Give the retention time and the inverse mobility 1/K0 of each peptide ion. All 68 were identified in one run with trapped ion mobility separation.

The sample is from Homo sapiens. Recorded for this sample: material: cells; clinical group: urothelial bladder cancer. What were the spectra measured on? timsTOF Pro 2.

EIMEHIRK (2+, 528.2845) RT 8.3 min; 1/K0 = 0.817
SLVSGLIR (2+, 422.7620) RT 28.3 min; 1/K0 = 0.765
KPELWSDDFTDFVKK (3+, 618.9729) RT 32.1 min; 1/K0 = 0.852
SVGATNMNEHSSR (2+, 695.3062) RT 6.3 min; 1/K0 = 0.984
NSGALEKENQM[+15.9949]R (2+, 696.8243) RT 5.6 min; 1/K0 = 0.965
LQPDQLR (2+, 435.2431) RT 12.8 min; 1/K0 = 0.769
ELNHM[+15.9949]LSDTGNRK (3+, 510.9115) RT 6.7 min; 1/K0 = 0.771
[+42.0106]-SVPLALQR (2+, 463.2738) RT 22.0 min; 1/K0 = 0.796
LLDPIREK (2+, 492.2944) RT 15.9 min; 1/K0 = 0.838
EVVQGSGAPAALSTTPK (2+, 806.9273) RT 17.2 min; 1/K0 = 1.027
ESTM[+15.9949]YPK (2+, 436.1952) RT 6.8 min; 1/K0 = 0.763
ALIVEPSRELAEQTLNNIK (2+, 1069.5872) RT 32.9 min; 1/K0 = 1.240
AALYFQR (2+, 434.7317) RT 19.6 min; 1/K0 = 0.767
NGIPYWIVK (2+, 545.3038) RT 33.7 min; 1/K0 = 0.814
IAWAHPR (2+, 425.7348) RT 11.9 min; 1/K0 = 0.770
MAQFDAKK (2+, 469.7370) RT 7.8 min; 1/K0 = 0.789
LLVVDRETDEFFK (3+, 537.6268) RT 31.3 min; 1/K0 = 0.846
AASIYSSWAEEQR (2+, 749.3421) RT 23.8 min; 1/K0 = 0.974
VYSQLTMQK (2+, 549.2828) RT 15.5 min; 1/K0 = 0.867
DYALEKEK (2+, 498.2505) RT 9.2 min; 1/K0 = 0.813
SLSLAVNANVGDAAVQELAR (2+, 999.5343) RT 35.5 min; 1/K0 = 1.172
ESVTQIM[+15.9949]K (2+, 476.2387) RT 9.6 min; 1/K0 = 0.779
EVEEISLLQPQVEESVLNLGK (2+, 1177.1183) RT 41.9 min; 1/K0 = 1.239
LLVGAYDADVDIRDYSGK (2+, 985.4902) RT 31.0 min; 1/K0 = 1.194
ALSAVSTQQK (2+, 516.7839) RT 8.9 min; 1/K0 = 0.835
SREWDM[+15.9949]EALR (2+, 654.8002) RT 15.1 min; 1/K0 = 0.912
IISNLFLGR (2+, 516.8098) RT 33.2 min; 1/K0 = 0.838
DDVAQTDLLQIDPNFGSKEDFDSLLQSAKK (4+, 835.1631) RT 38.4 min; 1/K0 = 1.016
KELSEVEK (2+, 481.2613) RT 6.6 min; 1/K0 = 0.807
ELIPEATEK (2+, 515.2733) RT 17.2 min; 1/K0 = 0.825
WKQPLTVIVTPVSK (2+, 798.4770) RT 29.8 min; 1/K0 = 1.029
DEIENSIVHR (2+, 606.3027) RT 15.8 min; 1/K0 = 0.895
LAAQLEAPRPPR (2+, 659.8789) RT 16.6 min; 1/K0 = 0.959
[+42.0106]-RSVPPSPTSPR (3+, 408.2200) RT 9.9 min; 1/K0 = 0.762
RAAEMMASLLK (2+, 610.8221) RT 24.6 min; 1/K0 = 0.903
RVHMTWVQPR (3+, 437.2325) RT 15.3 min; 1/K0 = 0.770
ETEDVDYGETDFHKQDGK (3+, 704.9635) RT 12.2 min; 1/K0 = 0.898
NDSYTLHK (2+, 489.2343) RT 7.7 min; 1/K0 = 0.786
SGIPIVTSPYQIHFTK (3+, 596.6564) RT 32.8 min; 1/K0 = 0.858
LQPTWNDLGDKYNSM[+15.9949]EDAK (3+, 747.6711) RT 21.8 min; 1/K0 = 0.903
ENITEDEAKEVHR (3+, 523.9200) RT 9.6 min; 1/K0 = 0.772
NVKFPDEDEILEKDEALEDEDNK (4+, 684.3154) RT 28.9 min; 1/K0 = 0.915
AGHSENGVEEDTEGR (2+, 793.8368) RT 6.4 min; 1/K0 = 0.949
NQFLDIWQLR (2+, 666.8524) RT 40.2 min; 1/K0 = 0.936
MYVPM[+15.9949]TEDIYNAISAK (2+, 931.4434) RT 34.1 min; 1/K0 = 1.120
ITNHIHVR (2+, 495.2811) RT 7.0 min; 1/K0 = 0.822
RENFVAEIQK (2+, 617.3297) RT 16.5 min; 1/K0 = 0.897
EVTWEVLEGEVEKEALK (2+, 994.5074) RT 38.5 min; 1/K0 = 1.210
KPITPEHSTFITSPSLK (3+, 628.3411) RT 18.8 min; 1/K0 = 0.887
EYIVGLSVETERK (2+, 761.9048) RT 22.4 min; 1/K0 = 1.039
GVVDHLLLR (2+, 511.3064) RT 26.3 min; 1/K0 = 0.848
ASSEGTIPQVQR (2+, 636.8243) RT 13.6 min; 1/K0 = 0.886
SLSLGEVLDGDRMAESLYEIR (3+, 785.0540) RT 40.1 min; 1/K0 = 1.010
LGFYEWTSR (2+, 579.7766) RT 32.0 min; 1/K0 = 0.877
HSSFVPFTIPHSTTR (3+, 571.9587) RT 24.3 min; 1/K0 = 0.848
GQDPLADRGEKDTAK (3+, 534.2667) RT 7.5 min; 1/K0 = 0.786
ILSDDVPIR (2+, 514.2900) RT 21.9 min; 1/K0 = 0.817
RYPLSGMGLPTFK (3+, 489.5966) RT 31.9 min; 1/K0 = 0.810
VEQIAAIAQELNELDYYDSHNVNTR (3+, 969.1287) RT 39.8 min; 1/K0 = 1.109
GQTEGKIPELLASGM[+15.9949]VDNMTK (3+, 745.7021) RT 29.1 min; 1/K0 = 1.004
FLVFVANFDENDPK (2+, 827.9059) RT 38.5 min; 1/K0 = 1.124
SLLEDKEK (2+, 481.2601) RT 8.9 min; 1/K0 = 0.821
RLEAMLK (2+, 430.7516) RT 13.2 min; 1/K0 = 0.791
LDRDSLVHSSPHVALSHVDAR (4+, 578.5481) RT 17.0 min; 1/K0 = 0.893
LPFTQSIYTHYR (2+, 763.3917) RT 25.8 min; 1/K0 = 1.046
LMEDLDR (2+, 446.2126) RT 15.9 min; 1/K0 = 0.771
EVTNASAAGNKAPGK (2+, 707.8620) RT 5.9 min; 1/K0 = 0.956
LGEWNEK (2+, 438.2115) RT 13.8 min; 1/K0 = 0.757